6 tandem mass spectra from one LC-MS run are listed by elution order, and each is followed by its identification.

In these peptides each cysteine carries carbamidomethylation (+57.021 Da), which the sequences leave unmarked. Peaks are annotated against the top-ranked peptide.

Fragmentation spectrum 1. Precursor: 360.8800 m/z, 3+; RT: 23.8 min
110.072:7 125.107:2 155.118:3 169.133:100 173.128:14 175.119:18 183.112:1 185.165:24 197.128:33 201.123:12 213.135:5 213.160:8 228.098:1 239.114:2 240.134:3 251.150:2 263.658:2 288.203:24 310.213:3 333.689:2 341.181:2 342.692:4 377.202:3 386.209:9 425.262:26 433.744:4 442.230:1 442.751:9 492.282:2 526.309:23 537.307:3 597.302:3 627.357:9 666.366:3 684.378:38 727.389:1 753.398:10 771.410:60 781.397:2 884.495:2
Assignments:
110.072 imm H
169.133 a2
173.128 int LS-CO
175.119 y1
183.112 int LS-H2O
185.165 int VL-CO
197.128 b2
201.123 int LS
213.135 y3++
213.160 int VL
239.114 int TH
251.150 int HI
263.658 y4++
288.203 y2
310.213 b3
333.689 y6-H2O++
342.692 y6++
377.202 y7-H2O++
386.209 y7++
425.262 y3
433.744 y8-H2O++
442.751 y8++
492.282 y9++
526.309 y4
537.307 b6-H2O
627.357 y5
666.366 y6-H2O
684.378 y6
753.398 y7-H2O
771.410 y7
884.495 y8
Proposed peptide: PVLSGTTHIR, 0.90
Monoisotopic mass: 1079.6087 Da; Cleavages seen: 9 of 9; Stretches of unproven order: none

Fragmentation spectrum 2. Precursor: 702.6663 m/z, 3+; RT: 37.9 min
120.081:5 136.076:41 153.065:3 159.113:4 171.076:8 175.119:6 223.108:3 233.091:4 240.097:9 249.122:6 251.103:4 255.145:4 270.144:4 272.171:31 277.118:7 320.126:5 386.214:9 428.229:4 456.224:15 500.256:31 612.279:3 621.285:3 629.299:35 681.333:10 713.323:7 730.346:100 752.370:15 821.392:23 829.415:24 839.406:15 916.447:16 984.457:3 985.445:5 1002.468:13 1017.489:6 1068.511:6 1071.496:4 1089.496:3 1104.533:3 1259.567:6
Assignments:
120.081 imm F
136.076 imm Y
175.119 y1
223.108 int SY-CO
233.091 int SY-H2O
251.103 int SY
255.145 y2-NH3
272.171 y2
386.214 y3
428.229 a4
456.224 b4
500.256 y4
612.279 y5-NH3
629.299 y5
681.333 b6
730.346 y6
752.370 b7
821.392 b8-H2O
829.415 y7
839.406 b8
916.447 y8
984.457 b9-H2O
985.445 b9-NH3
1002.468 b9
1017.489 y9
1071.496 b10-H2O
1089.496 b10
1104.533 y10
1259.567 b12-H2O
Proposed peptide: PPNFPQASYSTSVTENNPR, 0.99
Monoisotopic mass: 2104.9814 Da; Cleavages seen: 14 of 18; Stretches of unproven order: P1-F4, P5-Q6

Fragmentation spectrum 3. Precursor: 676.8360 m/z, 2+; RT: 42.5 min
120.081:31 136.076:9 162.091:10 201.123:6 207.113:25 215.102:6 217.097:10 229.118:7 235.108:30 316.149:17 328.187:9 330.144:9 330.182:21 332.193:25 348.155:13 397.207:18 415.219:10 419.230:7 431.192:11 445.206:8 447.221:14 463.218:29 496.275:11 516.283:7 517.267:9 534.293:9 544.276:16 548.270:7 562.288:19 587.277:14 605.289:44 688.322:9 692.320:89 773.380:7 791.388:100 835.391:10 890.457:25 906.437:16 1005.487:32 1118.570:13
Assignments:
120.081 imm F
201.123 int SL
207.113 a2
215.102 int DV
217.097 b2-H2O
229.118 int LD
235.108 b2
316.149 int SLD
328.187 int LDV
330.182 b3-H2O
332.193 y3
415.219 int SLDV
445.206 b4-H2O
447.221 y4
463.218 b4
534.293 a5
544.276 b5-H2O
548.270 y5
562.288 b5
587.277 y6-H2O
605.289 y6
692.320 y7
773.380 y8-H2O
791.388 y8
890.457 y9
1005.487 y10
1118.570 y11
Proposed peptide: FSLDVVSGTDGQK, 0.99
Monoisotopic mass: 1351.6620 Da; Cleavages seen: 9 of 12; Stretches of unproven order: F1-S2, G11-K13

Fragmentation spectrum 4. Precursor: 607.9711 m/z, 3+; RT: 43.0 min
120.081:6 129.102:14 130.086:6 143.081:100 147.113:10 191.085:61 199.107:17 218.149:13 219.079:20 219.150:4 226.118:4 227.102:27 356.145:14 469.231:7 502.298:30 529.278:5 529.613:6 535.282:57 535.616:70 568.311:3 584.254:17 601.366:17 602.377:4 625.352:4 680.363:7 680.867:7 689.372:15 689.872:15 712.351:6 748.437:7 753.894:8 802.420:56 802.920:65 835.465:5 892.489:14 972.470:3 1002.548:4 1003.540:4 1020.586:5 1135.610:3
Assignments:
120.081 imm F
129.102 y1-H2O
130.086 y1-NH3
147.113 y1
191.085 a2
199.107 int PE-CO
218.149 y2
219.079 b2
219.150 y2 isotope
227.102 int PE
356.145 int PEE
469.231 int PEEL
502.298 y5
535.282 y15+++
535.616 y15+++ isotope
568.311 y11++
584.254 int PEELD
601.366 y6
680.363 y13-H2O++
680.867 y13-H2O++ isotope
689.372 y13++
689.872 y13++ isotope
712.351 int PEELDK
748.437 y7
753.894 y14++
802.420 y15++
802.920 y15++ isotope
835.465 y8
892.489 y9
1020.586 y10
1135.610 y11
Proposed peptide: SMPEELDKGSFVGNIAK, 0.99
Monoisotopic mass: 1820.8978 Da; Cleavages seen: 12 of 16; Stretches of unproven order: S1-M2, E5-L6, G13-I15

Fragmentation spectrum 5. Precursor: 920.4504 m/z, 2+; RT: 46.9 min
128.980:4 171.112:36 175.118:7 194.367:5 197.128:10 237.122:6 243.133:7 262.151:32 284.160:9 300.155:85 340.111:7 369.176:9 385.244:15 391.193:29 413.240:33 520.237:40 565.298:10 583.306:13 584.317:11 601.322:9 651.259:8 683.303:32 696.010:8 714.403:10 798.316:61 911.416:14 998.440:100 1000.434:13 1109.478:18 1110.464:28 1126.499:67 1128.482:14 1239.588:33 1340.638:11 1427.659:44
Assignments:
171.112 b2
175.118 y1
243.133 int EI
262.151 y2
300.155 b3
385.244 a4
391.193 y3
413.240 b4
520.237 y4
583.306 b6-H2O
601.322 b6
683.303 y5
714.403 b7
798.316 y6
911.416 y7
998.440 y8
1109.478 y9-NH3
1126.499 y9
1239.588 y10
1340.638 y11
1427.659 y12
Proposed peptide: LGEISTLQSLDYEESR, 0.99
Monoisotopic mass: 1838.8898 Da; Cleavages seen: 14 of 15; Stretches of unproven order: L1-G2

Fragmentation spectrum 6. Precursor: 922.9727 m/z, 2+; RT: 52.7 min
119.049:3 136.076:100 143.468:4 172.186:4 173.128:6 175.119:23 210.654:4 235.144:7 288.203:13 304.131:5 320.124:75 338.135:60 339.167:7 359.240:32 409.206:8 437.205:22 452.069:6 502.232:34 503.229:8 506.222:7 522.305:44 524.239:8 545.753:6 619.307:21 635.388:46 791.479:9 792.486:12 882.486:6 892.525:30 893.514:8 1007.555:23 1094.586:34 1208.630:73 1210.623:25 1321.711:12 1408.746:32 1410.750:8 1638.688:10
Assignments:
136.076 imm Y
175.119 y1
288.203 y2
320.124 b3-H2O
338.135 b3
359.240 y3
409.206 a4
437.205 b4
506.222 b5-H2O
522.305 y4
524.239 b5
619.307 b6-H2O
635.388 y5
791.479 y7
892.525 y8
1007.555 y9
1094.586 y10
1208.630 y11
1321.711 y12
1408.746 y13
Proposed peptide: SSYVSINSDTGVLYALR, 0.99
Monoisotopic mass: 1843.9316 Da; Cleavages seen: 13 of 16; Stretches of unproven order: S1-Y3, G11-V12

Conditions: The sample was sourced from Homo sapiens. The method of fragmentation was HCD.